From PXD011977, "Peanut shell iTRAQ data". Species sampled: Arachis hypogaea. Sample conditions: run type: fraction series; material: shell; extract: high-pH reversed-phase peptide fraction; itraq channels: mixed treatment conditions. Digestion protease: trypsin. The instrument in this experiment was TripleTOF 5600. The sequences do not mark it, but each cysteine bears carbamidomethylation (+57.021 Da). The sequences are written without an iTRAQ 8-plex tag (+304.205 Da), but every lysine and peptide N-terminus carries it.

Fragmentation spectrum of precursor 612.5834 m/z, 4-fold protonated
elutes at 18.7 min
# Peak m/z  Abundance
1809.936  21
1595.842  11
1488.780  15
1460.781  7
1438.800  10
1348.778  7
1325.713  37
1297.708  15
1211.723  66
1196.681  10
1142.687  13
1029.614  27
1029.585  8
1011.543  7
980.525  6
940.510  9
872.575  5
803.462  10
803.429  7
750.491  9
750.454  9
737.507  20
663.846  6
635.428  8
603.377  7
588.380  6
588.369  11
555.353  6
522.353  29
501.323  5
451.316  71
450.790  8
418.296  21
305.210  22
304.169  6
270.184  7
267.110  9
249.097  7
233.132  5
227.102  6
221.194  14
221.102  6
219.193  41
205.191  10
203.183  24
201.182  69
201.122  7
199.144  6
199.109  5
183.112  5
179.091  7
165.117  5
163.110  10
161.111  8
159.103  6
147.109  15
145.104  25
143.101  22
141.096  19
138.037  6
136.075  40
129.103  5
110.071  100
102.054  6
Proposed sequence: LHLRDEAGEYLEEHK - high
Calculated monoisotopic mass: 2446.3066 Da
Precursor mass error: -0.9 ppm
Share of listed intensity explained: 31%
Neutral mass: 2446.304 Da
Order not fixed by the main ion series: L3-G8, L11-E13
Ion assignments:
* 102.054 = imm. E
* 110.071 = imm. H
* 136.075 = imm. Y
* 418.296 = b1
* 451.316 = y1
* 555.353 = b2
* 588.380 = y2
* 1196.681 = b8
* 1325.713 = b9
* 1460.781 = a10
* 1488.780 = b10